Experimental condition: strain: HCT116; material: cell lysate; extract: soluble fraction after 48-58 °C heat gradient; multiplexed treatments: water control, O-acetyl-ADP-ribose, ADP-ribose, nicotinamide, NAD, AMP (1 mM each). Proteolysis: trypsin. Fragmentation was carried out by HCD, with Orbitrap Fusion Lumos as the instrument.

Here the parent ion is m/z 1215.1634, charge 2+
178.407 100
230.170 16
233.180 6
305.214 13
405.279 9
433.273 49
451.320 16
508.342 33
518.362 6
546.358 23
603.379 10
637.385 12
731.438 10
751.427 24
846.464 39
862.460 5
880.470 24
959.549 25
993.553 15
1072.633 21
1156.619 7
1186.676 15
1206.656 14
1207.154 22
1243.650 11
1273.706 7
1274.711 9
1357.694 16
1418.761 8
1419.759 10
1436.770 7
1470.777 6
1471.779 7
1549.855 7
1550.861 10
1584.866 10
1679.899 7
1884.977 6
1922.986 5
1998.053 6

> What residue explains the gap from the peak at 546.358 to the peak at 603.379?
The spacing of 57.021 matches glycine (G), whose residue mass is 57.021.

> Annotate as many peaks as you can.
cleaved tag at 305.214 | a1 at 405.279 | b1 at 433.273 | y1 at 451.320 | y2 at 508.342 | a2 at 518.362 | b2 at 546.358 | b3 at 603.379 | y3 at 637.385 | b4 at 731.438 | y4 at 751.427 | b5 at 846.464 | y5-H2O at 862.460 | y5 at 880.470 | b6 at 959.549 | y6 at 993.553 | b7 at 1072.633 | y7 at 1156.619 | b8 at 1186.676 | prec-NH3++ at 1206.656 | prec-NH3++ isotope at 1207.154 | y8 at 1243.650 | b9 at 1273.706 | b9 isotope at 1274.711 | y9 at 1357.694 | b10-H2O at 1418.761 | b10-H2O isotope at 1419.759 | b10 at 1436.770 | y10 at 1470.777 | y10 isotope at 1471.779 | b11 at 1549.855 | b11 isotope at 1550.861

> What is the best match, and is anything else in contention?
{"(tmtpro)-QLGQDLLNSYIENEGK(tmtpro)": "very high, 99%"}

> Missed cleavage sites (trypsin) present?
No missed sites.

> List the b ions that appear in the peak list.
b1, b2, b3, b4, b5, b6, b7, b8, b9, b10 and b11.